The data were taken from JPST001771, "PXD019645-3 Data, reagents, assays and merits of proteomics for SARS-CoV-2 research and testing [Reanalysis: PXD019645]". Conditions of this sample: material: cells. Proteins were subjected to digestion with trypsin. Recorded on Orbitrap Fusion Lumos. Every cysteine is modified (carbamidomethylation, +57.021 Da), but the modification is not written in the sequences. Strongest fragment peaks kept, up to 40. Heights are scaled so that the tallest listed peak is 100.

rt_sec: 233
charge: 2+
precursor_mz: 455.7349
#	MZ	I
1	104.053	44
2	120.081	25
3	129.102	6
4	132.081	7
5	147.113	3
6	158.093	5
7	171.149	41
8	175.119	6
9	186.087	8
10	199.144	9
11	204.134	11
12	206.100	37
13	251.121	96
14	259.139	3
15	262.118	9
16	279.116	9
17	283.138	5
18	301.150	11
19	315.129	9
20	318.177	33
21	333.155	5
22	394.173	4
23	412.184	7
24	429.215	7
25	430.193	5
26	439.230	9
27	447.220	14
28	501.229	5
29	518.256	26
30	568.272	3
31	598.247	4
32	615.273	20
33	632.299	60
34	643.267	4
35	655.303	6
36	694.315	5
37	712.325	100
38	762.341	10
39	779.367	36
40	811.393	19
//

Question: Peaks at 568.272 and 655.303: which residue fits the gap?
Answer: The gap equals 87.031 and corresponds to serine (S), which has a residue mass of 87.032.

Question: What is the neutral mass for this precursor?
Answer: That works out to 909.455 Da: (m/z − 1.00728) × 2.

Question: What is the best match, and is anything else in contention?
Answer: VVGSEYTR
Confidence: secure

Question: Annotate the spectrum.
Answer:
| m/z | ion |
|---|---|
| 175.12 | y1 |
| 439.23 | y3 |
| 568.27 | y4 |
| 655.30 | y5 |
| 712.33 | y6 |
| 811.39 | y7 |
| 199.14 | b2 |
| 158.09 | y1-NH3 |
| 259.14 | y2-NH3 |
| 694.32 | y6-H2O |
| 171.15 | a2 |
| 447.22 | precursor-NH3(2+) |

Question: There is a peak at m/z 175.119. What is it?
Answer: mz=175.119; ion=y1; description=the last residue (R), charge 1+